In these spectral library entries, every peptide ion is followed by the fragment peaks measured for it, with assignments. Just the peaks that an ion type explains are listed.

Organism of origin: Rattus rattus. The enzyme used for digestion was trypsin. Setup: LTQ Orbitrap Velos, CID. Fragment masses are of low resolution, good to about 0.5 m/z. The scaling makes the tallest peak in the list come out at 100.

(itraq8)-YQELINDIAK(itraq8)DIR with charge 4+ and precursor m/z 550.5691
#1 MZ=175.17|INT=2 "y1"
#2 MZ=288.33|INT=13 "y2"
#3 MZ=363.35|INT=14 "b3(2+)"
#4 MZ=403.33|INT=7 "y3"
#5 MZ=418.49|INT=5 "y4(2+)"
#6 MZ=419.92|INT=25 "b4(2+)"
#7 MZ=453.96|INT=19 "y5(2+)"
#8 MZ=468.35|INT=25 "b1"
#9 MZ=469.38|INT=4 "b1 iso1"
#10 MZ=476.52|INT=17 "b5(2+)"
#11 MZ=510.51|INT=15 "y6(2+)"
#12 MZ=567.93|INT=15 "y7(2+)"
#13 MZ=591.03|INT=5 "b7(2+)"
#14 MZ=596.39|INT=10 "b2"
#15 MZ=597.45|INT=2 "b2 iso1"
#16 MZ=625.10|INT=100 "y8(2+)"
#17 MZ=647.61|INT=6 "b8(2+)"
#18 MZ=681.65|INT=65 "y9(2+)"
#19 MZ=725.47|INT=45 "b3"
#20 MZ=726.46|INT=14 "b3 iso1"
#21 MZ=738.22|INT=15 "y10(2+)"
#22 MZ=802.74|INT=13 "y11(2+)"
#23 MZ=821.59|INT=2 "b4-NH3"
#24 MZ=838.59|INT=31 "b4"
#25 MZ=839.57|INT=10 "b4 iso1"
#26 MZ=951.60|INT=4 "b5"
#27 MZ=1180.65|INT=3 "b7"
Assignment confidence: very strong

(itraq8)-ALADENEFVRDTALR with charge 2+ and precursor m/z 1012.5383
#1 MZ=376.34|INT=30 "b1"
#2 MZ=460.33|INT=44 "y4"
#3 MZ=489.38|INT=20 "b2"
#4 MZ=560.41|INT=15 "b3"
#5 MZ=575.39|INT=14 "y5"
#6 MZ=675.52|INT=100 "b4 or y11(2+)"
#7 MZ=804.54|INT=13 "b5"
#8 MZ=869.22|INT=6 "b13(2+)"
#9 MZ=890.62|INT=8 "a6"
#10 MZ=918.61|INT=13 "b6"
#11 MZ=925.74|INT=7 "b14(2+)"
#12 MZ=959.71|INT=6 "y8-H2O"
#13 MZ=960.64|INT=7 "y8-NH3"
#14 MZ=977.60|INT=12 "y8"
#15 MZ=1047.59|INT=14 "b7"
#16 MZ=1048.63|INT=9 "b7 iso1"
#17 MZ=1176.68|INT=8 "b8-H2O"
#18 MZ=1203.67|INT=7 "y10-NH3"
#19 MZ=1220.65|INT=14 "y10"
#20 MZ=1221.63|INT=8 "y10 iso1"
#21 MZ=1293.62|INT=7 "b9"
#22 MZ=1331.67|INT=18 "y11-H2O"
#23 MZ=1332.74|INT=19 "y11-NH3"
#24 MZ=1333.69|INT=8 "y11-NH3 iso1"
#25 MZ=1349.67|INT=34 "y11"
#26 MZ=1350.71|INT=23 "y11 iso1"
#27 MZ=1449.79|INT=8 "b10"
#28 MZ=1547.78|INT=8 "b11-NH3"
#29 MZ=1564.81|INT=53 "b11"
#30 MZ=1565.79|INT=39 "b11 iso1"
#31 MZ=1631.86|INT=8 "y14-NH3"
#32 MZ=1822.07|INT=8 "a14"
#33 MZ=1850.10|INT=12 "b14"
#34 MZ=1851.02|INT=11 "b14 iso1"
Assignment confidence: very strong

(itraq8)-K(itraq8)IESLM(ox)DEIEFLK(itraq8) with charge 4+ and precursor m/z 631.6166
#1 MZ=356.25|INT=4 "y3(2+)"
#2 MZ=369.61|INT=3 "b1(2+)"
#3 MZ=451.38|INT=100 "y1"
#4 MZ=452.41|INT=11 "y1 iso1"
#5 MZ=477.46|INT=2 "y5(2+)"
#6 MZ=490.40|INT=5 "b3(2+)"
#7 MZ=564.40|INT=33 "y2"
#8 MZ=565.46|INT=3 "y2 iso1"
#9 MZ=711.56|INT=20 "y3"
#10 MZ=712.59|INT=5 "y3 iso1"
#11 MZ=786.12|INT=31 "b8(2+)"
#12 MZ=840.60|INT=10 "y4"
#13 MZ=841.73|INT=5 "y4 iso1"
#14 MZ=842.72|INT=19 "b9(2+)"
#15 MZ=907.03|INT=48 "b10(2+)"
#16 MZ=980.76|INT=41 "b11(2+)"
Assignment confidence: very strong